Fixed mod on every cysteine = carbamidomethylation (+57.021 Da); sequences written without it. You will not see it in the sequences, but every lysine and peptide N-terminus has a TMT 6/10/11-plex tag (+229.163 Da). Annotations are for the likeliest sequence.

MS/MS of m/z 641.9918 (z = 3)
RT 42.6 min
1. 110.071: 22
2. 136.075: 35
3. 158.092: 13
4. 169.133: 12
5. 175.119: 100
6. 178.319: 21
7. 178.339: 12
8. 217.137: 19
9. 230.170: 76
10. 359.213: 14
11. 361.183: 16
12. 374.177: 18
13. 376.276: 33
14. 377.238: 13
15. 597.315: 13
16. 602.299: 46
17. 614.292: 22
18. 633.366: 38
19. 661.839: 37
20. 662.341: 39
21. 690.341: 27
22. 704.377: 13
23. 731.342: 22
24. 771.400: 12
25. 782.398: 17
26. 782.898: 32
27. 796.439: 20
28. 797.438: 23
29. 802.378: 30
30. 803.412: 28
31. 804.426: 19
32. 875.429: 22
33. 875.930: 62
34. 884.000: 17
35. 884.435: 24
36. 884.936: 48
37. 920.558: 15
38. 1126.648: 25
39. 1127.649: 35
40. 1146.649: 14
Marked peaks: 175.119 is y1 | 361.183 is y3 | 690.341 is y6 | 597.315 is y10(2+) | 661.839 is y11(2+) | 359.213 is b1 | 602.299 is b3 | 731.342 is b4 | 802.378 is b5 | 782.398 is b11(2+) | 875.429 is b13(2+) | 158.092 is y1-NH3 | 136.075 is Imm-Y | 230.170 is cleaved tag | 662.341 is y11(2+) isotope | 782.898 is b11(2+) isotope
Best candidate: EQDEAYRLSLEADR
Chance of being right: 99%
Other candidates: none found
Formula: C78[13C]4H131N22[15N]O30
Theoretical neutral mass: 1922.9537 Da
Bonds covered: 7 of 13
Protein: FAS-associated factor 1 (FAF1, Q9UNN5)
Residues: 510-523
Protein's organism: Homo sapiens
Stretches of unproven order: Q2-D3, Y6-L8, S9-E11, A12-D13

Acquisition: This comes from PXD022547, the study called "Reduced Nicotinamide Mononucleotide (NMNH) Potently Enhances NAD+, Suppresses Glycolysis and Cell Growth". Organism(s): Homo sapiens. Sample conditions: material: cultured cells. The enzyme used for digestion was trypsin. Acquisition: HCD on Orbitrap Fusion Lumos.